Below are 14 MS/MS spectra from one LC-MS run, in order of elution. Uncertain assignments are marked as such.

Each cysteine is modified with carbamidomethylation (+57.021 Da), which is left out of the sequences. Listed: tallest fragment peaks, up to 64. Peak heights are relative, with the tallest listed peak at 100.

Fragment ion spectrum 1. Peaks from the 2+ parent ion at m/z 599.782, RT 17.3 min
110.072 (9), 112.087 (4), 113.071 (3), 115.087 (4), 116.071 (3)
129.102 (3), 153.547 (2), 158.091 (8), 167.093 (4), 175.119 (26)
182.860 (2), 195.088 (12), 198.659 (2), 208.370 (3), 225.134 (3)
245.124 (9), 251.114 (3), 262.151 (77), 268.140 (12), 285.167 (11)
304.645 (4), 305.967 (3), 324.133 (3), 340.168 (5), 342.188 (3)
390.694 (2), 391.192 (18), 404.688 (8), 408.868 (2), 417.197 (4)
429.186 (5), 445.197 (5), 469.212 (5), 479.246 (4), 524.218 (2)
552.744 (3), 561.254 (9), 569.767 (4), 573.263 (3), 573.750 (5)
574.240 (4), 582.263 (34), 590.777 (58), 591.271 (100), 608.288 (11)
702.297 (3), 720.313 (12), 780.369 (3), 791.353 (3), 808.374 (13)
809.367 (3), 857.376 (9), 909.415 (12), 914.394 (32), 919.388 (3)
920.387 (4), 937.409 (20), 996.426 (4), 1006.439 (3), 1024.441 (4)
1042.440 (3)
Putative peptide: QRGHEAEESR
Match confidence: secure, 99%
Competing matches: none close
Formula: C46H75N19O19; Explained intensity: 81%
What each peak is:
110.072 → imm H
112.087 → imm R-NH3
158.091 → y1-NH3
167.093 → internal GH-CO
175.119 → y1
195.088 → internal GH
245.124 → y2-NH3
262.151 → y2
268.140 → b2-NH3
285.167 → b2
304.645 → b5++
340.168 → b6++
342.188 → b3
391.192 → y3
404.688 → b7++
429.186 → y7++
469.212 → b8++
479.246 → b4
573.263 → y5-H2O
574.240 → y5-NH3
590.777 → p-H2O++
591.271 → y5
608.288 → b5
702.297 → y6-H2O
720.313 → y6
780.369 → a7
808.374 → b7
857.376 → y7
909.415 → a8
914.394 → y8
920.387 → b8-NH3
937.409 → b8
1006.439 → b9-H2O
1024.441 → b9

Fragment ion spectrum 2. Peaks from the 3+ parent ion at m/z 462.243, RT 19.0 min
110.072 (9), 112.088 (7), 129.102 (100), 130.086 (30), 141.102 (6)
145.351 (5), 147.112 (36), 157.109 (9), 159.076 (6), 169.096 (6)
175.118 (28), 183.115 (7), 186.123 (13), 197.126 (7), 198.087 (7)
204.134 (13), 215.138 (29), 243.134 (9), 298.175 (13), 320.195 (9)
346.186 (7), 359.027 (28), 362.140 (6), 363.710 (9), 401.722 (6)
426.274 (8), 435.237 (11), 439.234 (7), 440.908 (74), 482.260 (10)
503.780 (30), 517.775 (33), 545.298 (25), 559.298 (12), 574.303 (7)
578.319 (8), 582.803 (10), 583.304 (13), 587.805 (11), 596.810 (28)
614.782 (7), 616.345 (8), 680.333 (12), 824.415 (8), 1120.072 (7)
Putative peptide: RPAGGRPSPSAM[Oxidation]GK
Match confidence: probable, 90%
Competing matches: none close
Formula: C56H97N21O18S; Explained intensity: 47%
What each peak is:
112.088 → imm R-NH3
129.102 → y1-H2O
130.086 → y1-NH3
147.112 → y1
186.123 → y2-H2O
204.134 → y2
298.175 → b6++
439.234 → b5
440.908 → p-CH4SO+++
482.260 → b10++
517.775 → b11++
578.319 → b6-NH3

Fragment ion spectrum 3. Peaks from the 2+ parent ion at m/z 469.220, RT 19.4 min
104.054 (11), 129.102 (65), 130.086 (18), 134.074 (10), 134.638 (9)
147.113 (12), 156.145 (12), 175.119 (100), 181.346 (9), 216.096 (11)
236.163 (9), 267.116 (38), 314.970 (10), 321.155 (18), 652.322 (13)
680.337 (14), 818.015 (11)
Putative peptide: not identified

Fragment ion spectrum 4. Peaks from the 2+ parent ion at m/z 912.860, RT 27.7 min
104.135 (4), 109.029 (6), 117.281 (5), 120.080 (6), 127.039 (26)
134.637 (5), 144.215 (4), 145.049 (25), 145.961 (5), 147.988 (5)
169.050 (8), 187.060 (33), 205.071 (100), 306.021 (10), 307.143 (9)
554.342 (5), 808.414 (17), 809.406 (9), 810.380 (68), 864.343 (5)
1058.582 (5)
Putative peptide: no reliable match

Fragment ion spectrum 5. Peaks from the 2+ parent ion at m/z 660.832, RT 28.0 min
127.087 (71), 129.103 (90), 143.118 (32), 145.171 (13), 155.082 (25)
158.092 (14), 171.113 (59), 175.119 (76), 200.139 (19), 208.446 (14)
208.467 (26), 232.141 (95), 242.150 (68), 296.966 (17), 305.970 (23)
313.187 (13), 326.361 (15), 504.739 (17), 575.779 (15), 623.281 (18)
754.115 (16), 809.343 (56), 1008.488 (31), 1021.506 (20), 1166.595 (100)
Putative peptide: unknown

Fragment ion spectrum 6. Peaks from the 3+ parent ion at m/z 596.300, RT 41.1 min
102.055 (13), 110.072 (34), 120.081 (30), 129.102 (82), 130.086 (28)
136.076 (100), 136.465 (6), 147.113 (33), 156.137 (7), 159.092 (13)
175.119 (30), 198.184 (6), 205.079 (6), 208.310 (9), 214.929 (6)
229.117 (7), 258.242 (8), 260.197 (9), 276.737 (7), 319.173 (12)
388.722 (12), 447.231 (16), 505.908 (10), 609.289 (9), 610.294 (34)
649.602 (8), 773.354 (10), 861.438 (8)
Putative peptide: no confident match

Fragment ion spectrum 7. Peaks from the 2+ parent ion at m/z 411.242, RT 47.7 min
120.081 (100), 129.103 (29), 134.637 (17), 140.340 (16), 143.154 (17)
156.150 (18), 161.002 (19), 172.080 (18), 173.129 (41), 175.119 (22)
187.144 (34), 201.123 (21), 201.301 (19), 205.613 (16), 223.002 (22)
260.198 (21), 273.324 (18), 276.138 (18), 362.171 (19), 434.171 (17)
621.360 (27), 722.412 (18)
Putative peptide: VTVFDLK
Match confidence: uncertain, 55%
Competing matches: none close
What each peak is:
120.081 → imm F
129.103 → y1-H2O
173.129 → a2
201.123 → b2
260.198 → y2
362.171 → internal VFD
621.360 → y5
722.412 → y6

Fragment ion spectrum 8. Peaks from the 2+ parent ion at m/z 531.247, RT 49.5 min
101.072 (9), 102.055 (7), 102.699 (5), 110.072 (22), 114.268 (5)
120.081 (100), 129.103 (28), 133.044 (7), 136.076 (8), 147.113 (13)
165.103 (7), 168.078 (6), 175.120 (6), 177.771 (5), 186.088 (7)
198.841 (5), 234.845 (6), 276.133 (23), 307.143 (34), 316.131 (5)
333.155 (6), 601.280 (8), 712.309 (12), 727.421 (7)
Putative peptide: QGFQFFCK
Match confidence: probable, 90%
Competing matches: none close
Formula: C50H68N12O12S; Explained intensity: 75%
What each peak is:
101.072 → a1
120.081 → imm F
129.103 → y1-H2O
133.044 → imm C(cam)
147.113 → y1
168.078 → b2-H2O
186.088 → b2
276.133 → internal FQ
307.143 → y2
316.131 → b3-NH3
333.155 → b3
601.280 → y4
712.309 → y5-NH3

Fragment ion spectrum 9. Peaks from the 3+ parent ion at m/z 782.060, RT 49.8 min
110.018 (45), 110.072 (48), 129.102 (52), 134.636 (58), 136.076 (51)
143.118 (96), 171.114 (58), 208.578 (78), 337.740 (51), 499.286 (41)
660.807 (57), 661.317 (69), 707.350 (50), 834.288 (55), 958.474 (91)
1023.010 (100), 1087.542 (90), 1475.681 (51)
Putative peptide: GLEEENAQLRGALQQGEAFQR
Match confidence: uncertain, 60%
Competing matches: none close
What each peak is:
143.118 → a2
171.114 → b2
707.350 → y6
958.474 → y17++
1023.010 → y18++
1087.542 → y19++

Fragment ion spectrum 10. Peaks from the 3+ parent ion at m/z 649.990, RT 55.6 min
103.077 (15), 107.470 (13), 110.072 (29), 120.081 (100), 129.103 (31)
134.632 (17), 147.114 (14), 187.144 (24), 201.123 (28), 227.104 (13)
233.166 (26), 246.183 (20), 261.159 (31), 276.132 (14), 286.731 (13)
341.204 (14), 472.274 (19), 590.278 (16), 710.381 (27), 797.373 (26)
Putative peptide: none found

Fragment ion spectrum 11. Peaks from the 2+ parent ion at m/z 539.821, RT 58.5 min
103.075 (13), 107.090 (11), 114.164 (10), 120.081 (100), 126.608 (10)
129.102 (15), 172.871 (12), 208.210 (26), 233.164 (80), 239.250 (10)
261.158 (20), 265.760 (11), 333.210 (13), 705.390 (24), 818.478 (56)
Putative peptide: FLLMLQSVK
Match confidence: favoured, 80%
Competing matches: none close
What each peak is:
120.081 → imm F
129.102 → y1-H2O
233.164 → a2
261.158 → b2
333.210 → y3
705.390 → y6
818.478 → y7

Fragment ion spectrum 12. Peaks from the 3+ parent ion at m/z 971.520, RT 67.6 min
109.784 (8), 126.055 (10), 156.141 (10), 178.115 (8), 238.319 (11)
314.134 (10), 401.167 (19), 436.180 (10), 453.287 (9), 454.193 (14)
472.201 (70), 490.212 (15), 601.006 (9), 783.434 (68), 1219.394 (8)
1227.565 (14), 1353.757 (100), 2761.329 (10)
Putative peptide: no reliable match

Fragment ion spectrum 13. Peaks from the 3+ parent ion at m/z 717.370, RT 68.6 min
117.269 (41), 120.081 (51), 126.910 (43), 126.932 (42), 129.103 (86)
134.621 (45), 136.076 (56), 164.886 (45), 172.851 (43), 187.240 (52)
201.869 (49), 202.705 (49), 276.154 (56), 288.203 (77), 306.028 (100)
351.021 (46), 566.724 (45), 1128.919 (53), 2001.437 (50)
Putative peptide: unidentified

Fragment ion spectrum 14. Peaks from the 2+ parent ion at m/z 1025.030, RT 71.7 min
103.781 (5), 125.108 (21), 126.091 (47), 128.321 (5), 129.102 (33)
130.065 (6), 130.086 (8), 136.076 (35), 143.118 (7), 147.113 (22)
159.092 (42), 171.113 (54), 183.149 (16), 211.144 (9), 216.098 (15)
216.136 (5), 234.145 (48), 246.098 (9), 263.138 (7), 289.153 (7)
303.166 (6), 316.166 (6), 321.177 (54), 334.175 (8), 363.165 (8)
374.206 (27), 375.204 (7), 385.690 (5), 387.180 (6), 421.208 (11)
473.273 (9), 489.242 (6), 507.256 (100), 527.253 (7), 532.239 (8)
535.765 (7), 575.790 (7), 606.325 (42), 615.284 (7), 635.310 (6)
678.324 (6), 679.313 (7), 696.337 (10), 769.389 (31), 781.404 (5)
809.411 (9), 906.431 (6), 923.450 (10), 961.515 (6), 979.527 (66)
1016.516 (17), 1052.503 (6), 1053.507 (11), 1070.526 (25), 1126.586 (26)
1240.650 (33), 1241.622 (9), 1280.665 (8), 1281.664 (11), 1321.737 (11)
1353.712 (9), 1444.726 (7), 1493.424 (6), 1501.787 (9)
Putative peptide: unknown

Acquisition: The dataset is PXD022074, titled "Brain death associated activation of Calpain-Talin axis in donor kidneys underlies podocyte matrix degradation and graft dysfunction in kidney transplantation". Sample origin: Homo sapiens. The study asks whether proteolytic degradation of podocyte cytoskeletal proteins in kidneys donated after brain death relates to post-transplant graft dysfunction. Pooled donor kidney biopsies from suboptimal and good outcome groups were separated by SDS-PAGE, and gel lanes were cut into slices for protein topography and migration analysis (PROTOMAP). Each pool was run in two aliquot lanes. The sample: run type: fraction series; material: kidney cortex biopsy, pooled; fraction: gel slice 08. The peptides result from digestion with trypsin. These spectra were measured on Q Exactive HF.